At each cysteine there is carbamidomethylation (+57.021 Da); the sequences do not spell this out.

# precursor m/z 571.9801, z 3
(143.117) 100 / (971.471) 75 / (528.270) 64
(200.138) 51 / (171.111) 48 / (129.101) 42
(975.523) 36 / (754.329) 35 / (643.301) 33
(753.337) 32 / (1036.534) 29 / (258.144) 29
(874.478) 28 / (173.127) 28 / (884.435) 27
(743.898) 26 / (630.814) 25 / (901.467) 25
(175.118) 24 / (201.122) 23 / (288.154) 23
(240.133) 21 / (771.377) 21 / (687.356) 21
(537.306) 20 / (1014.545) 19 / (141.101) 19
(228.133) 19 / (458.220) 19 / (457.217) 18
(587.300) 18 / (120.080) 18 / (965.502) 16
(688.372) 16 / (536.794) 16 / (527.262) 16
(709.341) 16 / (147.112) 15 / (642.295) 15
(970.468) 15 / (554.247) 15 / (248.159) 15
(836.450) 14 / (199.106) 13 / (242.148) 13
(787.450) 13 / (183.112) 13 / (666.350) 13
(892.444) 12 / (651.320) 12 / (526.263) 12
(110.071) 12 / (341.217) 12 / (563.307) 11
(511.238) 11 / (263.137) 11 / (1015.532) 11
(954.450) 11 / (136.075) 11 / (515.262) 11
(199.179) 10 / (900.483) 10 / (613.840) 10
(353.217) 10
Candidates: {"NLLISHAEAVEAYRK": "firm"}
PTMs: none
Molecular formula: C76H124N22O23
Monoisotopic mass: 1712.9210 Da
Bond coverage: 10 of 14
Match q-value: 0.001
Neutral mass: 1712.918 Da
Specificity: one end was not made by the enzyme
Matched peaks:
110.07,immonium H
129.10,y1-H2O
136.08,immonium Y
147.11,y1
200.14,a2
228.13,b2
341.22,b3
537.31,y4
587.30,y10^2
630.81,y11^2
666.35,y5
687.36,y12^2
743.90,y13^2
836.45,y7
965.50,y8
1036.53,y9

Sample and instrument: In terms of species, the sample is from Arabidopsis thaliana. The sample: genotype: PRR9:PRR9-GFP transgenic; material: seedlings; treatment: blue light 40 µmol m-2 s-1; time: 5 h blue light from ZT0 (ZT5); medium: MS medium with 3% sucrose; extract: GFP-Trap immunoprecipitation of PRR9-GFP, on-bead trypsin digest. Digestion of the proteins employed trypsin. Acquisition: HCD on Orbitrap Fusion Lumos.